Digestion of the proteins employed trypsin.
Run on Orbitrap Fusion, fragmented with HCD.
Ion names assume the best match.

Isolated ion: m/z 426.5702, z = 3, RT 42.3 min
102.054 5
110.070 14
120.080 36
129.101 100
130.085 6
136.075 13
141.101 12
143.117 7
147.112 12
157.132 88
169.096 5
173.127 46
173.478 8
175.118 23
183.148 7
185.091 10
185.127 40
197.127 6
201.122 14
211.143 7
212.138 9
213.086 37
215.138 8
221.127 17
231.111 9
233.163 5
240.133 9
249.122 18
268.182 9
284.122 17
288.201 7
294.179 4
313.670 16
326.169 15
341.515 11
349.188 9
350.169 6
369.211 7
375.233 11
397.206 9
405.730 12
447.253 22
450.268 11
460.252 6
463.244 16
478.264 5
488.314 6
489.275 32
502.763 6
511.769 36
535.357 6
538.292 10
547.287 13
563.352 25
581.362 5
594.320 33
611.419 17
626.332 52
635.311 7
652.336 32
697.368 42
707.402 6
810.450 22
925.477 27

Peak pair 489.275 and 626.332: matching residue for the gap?
Difference 137.057, in line with histidine (H) (residue mass 137.059).

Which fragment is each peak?
175.118 [y_1]; 288.201 [y_2]; 489.275 [y_4]; 626.332 [y_5]; 313.670 [y_5++]; 697.368 [y_6]; 349.188 [y_6++]; 810.450 [y_7]; 405.730 [y_7++]; 925.477 [y_8]; 463.244 [y_8++]; 511.769 [y_9++]; 341.515 [y_9+++]; 547.287 [y_10++]; 185.127 [b_2]; 502.763 [y_9-H2O++]; 157.132 [a_2]; 141.101 [internal AP-CO]; 169.096 [internal AP]; 185.091 [internal PD-CO]; 213.086 [internal PD]; 284.122 [internal APD]; 326.169 [internal PDL]; 397.206 [internal LAPD]; 110.070 [imm(H)]

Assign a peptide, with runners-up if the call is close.
ALAPDLAHSNIR, high, 99%